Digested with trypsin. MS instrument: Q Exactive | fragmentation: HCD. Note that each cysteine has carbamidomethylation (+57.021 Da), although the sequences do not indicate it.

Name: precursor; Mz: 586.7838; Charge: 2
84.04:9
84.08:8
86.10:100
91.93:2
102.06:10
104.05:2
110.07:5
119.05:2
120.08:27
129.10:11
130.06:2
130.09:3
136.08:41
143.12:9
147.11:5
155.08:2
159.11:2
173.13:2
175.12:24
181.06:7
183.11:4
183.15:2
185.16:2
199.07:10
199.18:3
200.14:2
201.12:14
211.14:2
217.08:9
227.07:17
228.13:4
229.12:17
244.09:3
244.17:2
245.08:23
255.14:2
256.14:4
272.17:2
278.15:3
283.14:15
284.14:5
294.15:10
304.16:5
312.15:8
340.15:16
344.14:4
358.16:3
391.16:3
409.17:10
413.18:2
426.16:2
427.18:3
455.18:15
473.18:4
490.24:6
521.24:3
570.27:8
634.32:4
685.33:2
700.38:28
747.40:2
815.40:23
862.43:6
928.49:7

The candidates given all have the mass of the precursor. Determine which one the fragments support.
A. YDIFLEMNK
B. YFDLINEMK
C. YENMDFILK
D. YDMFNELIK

B (YFDLINEMK). Matching the b and y ions to the spectrum gives 3 for A, 7 for B, 1 for C and 1 for D.

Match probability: 99%
Assigned peaks:
| m/z | ion |
|---|---|
| 147.11 | y1 |
| 278.15 | y2 |
| 521.24 | y4 |
| 634.32 | y5 |
| 747.40 | y6 |
| 862.43 | y7 |
| 426.16 | b3 |
| 129.10 | y1-H2O |
| 130.09 | y1-NH3 |
| 283.14 | a2 |
| 84.04 | immonium E-H2O |
| 84.08 | immonium K-NH3 |
| 86.10 | immonium L/I |
| 102.06 | immonium E |
| 104.05 | immonium M |
| 120.08 | immonium F |
| 136.08 | immonium Y |